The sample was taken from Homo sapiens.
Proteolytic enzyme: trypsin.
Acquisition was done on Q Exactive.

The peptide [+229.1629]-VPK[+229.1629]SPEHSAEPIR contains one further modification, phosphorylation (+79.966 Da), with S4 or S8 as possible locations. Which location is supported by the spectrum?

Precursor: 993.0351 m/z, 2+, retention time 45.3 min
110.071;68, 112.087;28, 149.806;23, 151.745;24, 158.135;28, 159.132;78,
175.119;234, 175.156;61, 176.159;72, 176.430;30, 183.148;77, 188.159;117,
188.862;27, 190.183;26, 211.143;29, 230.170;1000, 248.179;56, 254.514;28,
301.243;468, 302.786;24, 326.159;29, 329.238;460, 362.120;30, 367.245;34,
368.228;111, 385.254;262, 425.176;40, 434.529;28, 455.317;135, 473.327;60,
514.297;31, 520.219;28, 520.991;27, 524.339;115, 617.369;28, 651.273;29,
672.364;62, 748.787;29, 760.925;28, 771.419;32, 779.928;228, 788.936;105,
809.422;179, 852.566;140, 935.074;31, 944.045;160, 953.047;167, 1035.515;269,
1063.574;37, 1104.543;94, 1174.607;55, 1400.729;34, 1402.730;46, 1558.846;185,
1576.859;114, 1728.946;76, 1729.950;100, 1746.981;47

The site is S4: [+229.1629]-VPK[+229.1629]S[+79.9663]PEHSAEPIR. With the modification on S4 there is a fit to y6 at 672.364, y7 at 809.422 and y9 at 1035.515; with it on S8 there is not.

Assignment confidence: 0.99
Peaks accounted for: 110.071 = imm(H), 112.087 = imm(R-17), 175.119 = y1, 183.148 = internal-PI-28, 211.143 = internal-PI, 230.170 = intact tag, 301.243 = a1, 329.238 = b1, 367.245 = y3-18, 368.228 = y3-17, 385.254 = y3, 425.176 = internal-EHSA, 455.317 = internal-PK[+229.1629], 514.297 = y4, 651.273 = internal-PEHSAE, 672.364 = y6, 779.928 = y12-98^2, 809.422 = y7, 852.566 = b4-98, 944.045 = parent-98^2, 1035.515 = y9, 1104.543 = y10-98, 1400.729 = b8, 1558.846 = y12-98